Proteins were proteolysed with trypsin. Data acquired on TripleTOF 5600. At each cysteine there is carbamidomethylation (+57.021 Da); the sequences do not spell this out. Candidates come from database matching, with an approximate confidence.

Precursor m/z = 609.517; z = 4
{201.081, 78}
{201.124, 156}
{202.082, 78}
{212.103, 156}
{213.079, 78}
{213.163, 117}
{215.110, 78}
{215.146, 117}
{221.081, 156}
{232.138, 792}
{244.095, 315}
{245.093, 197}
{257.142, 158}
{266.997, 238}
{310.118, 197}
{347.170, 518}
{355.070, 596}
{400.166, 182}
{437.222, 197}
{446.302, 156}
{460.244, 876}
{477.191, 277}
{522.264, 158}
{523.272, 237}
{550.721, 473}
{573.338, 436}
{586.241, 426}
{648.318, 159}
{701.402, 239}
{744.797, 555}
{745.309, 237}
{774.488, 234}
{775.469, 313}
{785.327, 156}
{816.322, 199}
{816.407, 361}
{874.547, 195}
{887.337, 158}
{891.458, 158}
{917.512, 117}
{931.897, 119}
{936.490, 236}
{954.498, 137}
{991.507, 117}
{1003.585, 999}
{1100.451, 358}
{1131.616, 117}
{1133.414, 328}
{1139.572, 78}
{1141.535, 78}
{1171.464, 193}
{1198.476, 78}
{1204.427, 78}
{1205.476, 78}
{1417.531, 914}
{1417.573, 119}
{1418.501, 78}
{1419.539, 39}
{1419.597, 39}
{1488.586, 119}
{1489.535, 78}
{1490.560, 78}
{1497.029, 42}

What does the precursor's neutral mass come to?
Multiplying (m/z − 1.00728) by 4 gives a neutral mass of 2434.039 Da.

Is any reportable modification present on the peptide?
No.

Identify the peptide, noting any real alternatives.
FHDNRDAEDAMDAMDGALLDGR
Conf.: 0.99
Could also be: none close

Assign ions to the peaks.
y2-NH3 215.110, y2 232.138, internal DGA 244.095, a2 257.142, y3 347.170, b3 400.166, y4 460.244, b9++ 550.721, y5 573.338, b10++ 586.241, y7 701.402, b13++ 744.797, b6 785.327, y8 816.407, b16-H2O++ 887.337, b9 1100.451, b10 1171.464, b12 1417.531, b13 1488.586

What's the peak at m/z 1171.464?
It is b10 at m/z 1171.464: the first 10 residues (FHDNRDAEDA), charge 1+.